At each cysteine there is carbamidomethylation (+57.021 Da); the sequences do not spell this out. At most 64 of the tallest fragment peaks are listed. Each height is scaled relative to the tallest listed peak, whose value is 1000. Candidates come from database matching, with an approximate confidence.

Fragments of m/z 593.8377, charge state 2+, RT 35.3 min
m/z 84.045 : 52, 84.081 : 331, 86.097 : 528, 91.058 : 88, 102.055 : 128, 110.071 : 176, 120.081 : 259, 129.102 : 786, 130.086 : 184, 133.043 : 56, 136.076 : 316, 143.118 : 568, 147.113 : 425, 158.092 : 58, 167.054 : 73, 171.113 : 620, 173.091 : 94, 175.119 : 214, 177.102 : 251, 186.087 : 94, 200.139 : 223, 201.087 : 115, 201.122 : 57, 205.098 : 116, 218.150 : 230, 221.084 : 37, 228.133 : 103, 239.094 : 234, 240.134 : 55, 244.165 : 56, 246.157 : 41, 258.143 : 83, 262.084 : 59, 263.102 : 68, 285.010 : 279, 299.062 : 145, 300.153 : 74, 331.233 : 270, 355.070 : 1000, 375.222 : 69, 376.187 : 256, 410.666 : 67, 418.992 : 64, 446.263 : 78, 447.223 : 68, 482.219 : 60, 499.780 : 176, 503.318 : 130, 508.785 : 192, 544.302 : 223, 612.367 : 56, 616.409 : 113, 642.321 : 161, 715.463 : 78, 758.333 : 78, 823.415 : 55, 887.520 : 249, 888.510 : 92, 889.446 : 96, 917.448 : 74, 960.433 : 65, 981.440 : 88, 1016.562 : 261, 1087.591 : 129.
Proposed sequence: VAEGDVIKVEK (99%)
Modifications: none
Share of listed intensity explained: 45%
Cleavages seen: 6 of 10
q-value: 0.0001
Observed mass: 1185.661 Da
Fragment matches:
* 147.11 = y1 +K
* 375.22 = y3 +VE
* 503.32 = y4 +K
* 887.52 = y8
* 1016.56 = y9 +E
* 508.79 = y9^2
* 1087.59 = y10 +A
* 544.30 = y10^2
* 171.11 = b2 +VA
* 300.15 = b3 +E
* 129.10 = y1-H2O
* 130.09 = y1-NH3
* 258.14 = y2-H2O
* 499.78 = y9-H2O^2
* 143.12 = a2
* 84.05 = imm. E-H2O
* 84.08 = imm. K-NH3
* 86.10 = imm. L/I
* 102.06 = imm. E

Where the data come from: Proteolytic enzyme: trypsin.